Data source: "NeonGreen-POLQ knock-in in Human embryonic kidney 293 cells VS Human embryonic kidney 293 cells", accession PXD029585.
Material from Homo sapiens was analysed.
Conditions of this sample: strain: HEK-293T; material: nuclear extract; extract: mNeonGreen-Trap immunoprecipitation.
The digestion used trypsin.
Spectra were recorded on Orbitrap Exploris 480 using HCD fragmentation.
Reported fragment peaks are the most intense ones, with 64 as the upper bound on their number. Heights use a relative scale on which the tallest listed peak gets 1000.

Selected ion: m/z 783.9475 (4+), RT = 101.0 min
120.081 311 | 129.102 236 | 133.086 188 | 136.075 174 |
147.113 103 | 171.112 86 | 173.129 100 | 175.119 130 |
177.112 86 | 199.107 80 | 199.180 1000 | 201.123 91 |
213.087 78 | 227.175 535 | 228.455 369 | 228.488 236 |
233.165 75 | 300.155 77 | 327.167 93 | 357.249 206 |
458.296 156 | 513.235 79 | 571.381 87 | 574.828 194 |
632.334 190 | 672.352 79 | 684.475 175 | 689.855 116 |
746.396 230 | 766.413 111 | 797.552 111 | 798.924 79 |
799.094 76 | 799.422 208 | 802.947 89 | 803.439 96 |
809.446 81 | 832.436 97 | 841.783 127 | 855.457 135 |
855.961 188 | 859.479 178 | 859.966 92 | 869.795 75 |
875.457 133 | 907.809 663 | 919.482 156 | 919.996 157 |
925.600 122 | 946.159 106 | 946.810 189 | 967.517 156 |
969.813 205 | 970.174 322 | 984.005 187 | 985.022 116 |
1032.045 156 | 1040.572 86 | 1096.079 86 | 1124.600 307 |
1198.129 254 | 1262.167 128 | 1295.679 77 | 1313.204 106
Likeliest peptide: SLEKDVLEGGNLRNALQELQQIIITPIK
Probability: 0.99
Modifications: none | Molecular formula: C138H238N38O44 | Calculated mass: 3131.7554 Da | Mass error: +1.7 ppm | Cleavages seen: 14 of 27 | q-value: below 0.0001 | Protein match: Protein Smaug homolog 2 (SAMD4B, Q5PRF9) | Organism: Homo sapiens | Observed mass: 3131.761 Da
Peak identities:
| m/z | ion |
|---|---|
| 129.102 | y1-H2O |
| 147.113 | y1 |
| 173.129 | a2 |
| 201.123 | b2 |
| 357.249 | y3 |
| 458.296 | y4 |
| 571.381 | y5 |
| 672.352 | b6 |
| 684.475 | y6 |
| 797.552 | y7 |
| 798.924 | b15^2 |
| 855.457 | b16^2 |
| 855.961 | b16^2+i |
| 919.482 | b17^2 |
| 925.600 | y8 |
| 984.005 | b18^2 |
| 1032.045 | b19-NH3^2 |
| 1040.572 | b19^2 |
| 1096.079 | b20-NH3^2 |